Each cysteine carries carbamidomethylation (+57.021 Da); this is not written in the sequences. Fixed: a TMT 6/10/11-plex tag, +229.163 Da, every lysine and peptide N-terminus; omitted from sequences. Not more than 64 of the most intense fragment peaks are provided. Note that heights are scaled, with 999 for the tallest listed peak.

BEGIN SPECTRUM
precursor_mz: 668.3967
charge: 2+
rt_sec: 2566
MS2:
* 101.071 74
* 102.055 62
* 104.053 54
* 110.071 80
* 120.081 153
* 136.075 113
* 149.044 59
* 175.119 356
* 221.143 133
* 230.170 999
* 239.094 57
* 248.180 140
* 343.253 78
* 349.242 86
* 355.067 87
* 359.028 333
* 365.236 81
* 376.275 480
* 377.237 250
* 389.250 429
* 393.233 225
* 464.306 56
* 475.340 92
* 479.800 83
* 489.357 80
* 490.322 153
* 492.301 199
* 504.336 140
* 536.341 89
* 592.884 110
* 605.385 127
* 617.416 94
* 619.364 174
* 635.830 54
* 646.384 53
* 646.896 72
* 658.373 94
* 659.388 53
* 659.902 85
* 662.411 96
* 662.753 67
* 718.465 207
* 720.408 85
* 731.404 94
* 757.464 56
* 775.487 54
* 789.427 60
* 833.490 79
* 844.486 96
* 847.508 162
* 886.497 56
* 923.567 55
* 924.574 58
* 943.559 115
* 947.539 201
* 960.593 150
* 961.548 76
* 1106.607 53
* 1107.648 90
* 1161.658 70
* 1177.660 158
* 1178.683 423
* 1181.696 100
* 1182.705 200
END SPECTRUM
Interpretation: YVIGLGDTLR
Confidence: 99%
Modifications: only the fixed ones
Formula: C58[13C]4H103N14[15N]O17
Calculated mass: 1334.7761 Da
Error: +2.1 ppm
Share of listed intensity explained: 37%
Bond coverage: 7 of 9
Protein match: Polysaccharide export outer membrane protein (DQK91_16185, A0A6P1ZFG8)
Residues: 113-122
Stretches of unproven order: G6-D7, T8-L9
Assignments:
175.119	y1
389.250	y3
731.404	y7
844.486	y8
943.559	y9
393.233	b1
492.301	b2
605.385	b3
662.411	b4
775.487	b5
947.539	b7
365.236	a1
464.306	a2
659.388	parent-H2O²⁺
136.075	imm(Y)
230.170	whole tag
Probably co-isolated: FLETLQK (2+), giving y1 376.275, b2 490.322, y2 504.336, y3 617.416, b3 619.364, y4 718.465, b4 720.408, b5 833.490, y5 847.508, y6 960.593, b6 961.548

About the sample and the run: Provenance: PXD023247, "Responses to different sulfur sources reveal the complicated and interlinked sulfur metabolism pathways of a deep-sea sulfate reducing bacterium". Derived from Oceanidesulfovibrio marinus. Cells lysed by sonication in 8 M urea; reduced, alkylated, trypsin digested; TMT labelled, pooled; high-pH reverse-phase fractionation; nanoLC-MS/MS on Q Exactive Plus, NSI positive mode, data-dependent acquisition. Sample conditions: run type: fraction series; strain: CS1; material: cells. Digestion protease: trypsin. The peptide ions were fragmented by HCD; the mass spectrometer was Q Exactive Plus.